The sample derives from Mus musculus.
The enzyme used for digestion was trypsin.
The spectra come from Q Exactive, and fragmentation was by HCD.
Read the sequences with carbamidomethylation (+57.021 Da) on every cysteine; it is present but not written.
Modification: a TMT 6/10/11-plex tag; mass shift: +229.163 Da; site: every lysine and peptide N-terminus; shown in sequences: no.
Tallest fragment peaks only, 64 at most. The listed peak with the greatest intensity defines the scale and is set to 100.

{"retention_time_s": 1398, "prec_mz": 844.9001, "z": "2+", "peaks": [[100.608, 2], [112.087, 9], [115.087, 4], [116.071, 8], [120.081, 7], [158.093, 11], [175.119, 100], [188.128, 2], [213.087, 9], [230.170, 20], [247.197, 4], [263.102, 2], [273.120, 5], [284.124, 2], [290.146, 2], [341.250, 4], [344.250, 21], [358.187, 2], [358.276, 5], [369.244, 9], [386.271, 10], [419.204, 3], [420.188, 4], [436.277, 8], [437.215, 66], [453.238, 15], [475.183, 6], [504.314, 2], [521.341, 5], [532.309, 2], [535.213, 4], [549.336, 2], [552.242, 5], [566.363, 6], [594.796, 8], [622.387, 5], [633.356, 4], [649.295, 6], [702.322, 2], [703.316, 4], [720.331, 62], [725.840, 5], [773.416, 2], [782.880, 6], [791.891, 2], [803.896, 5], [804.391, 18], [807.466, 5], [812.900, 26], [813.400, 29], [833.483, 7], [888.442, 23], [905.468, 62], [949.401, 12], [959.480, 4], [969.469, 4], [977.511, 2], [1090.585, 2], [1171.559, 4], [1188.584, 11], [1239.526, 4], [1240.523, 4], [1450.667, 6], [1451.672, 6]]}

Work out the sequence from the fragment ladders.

At charge 2+, a precursor m/z of 844.9001 gives a neutral mass of 1687.786 Da.

Stepping through the y ions from the C-terminus, beginning from water plus a proton (19.018):
y1 175.119: +156.101 = R
y2 290.146: +115.027 = D
y3 437.215: +147.069 = F
y4 552.242: +115.027 = D
y5 649.295: +97.053 = P
y6 720.331: +71.036 = A
Step from the final y ion to the whole peptide (MH+): 968.46 = an open gap

b ions in order from the N-terminus, measured from a proton (1.007):
b1 386.271: +385.264 = R with the terminal +229.16
b2 549.336: +163.065 = Y
b 969.469: +420.133 = an open gap

These singly charged ions give only part of the sequence: RY<gap 420.133>APDFDR.

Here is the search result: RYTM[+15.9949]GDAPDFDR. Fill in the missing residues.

420.133 Da is TM[+15.9949]GD, whose residues add up to 420.131.
Peptide mass: 1687.783 Da (calculated).

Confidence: confident
Assigned peaks:
175.119 → y1
290.146 → y2
437.215 → y3
552.242 → y4
649.295 → y5
720.331 → y6
386.271 → b1
549.336 → b2
969.469 → b6
158.093 → y1-NH3
273.120 → y2-NH3
419.204 → y3-H2O
420.188 → y3-NH3
535.213 → y4-NH3
702.322 → y6-H2O
1239.526 → y11-CH4SO
532.309 → b2-NH3
633.356 → b3-NH3
905.468 → b6-CH4SO
1188.584 → b9-CH4SO
358.276 → a1
521.341 → a2
622.387 → a3
812.900 → precursor-CH4SO++
213.087 → int. PD
263.102 → int. DF
284.124 → int. DAP
475.183 → int. PDFD
112.087 → imm R-NH3
120.081 → imm F
230.170 → cleaved tag
813.400 → precursor-CH4SO++ 13C
1240.523 → y11-CH4SO 13C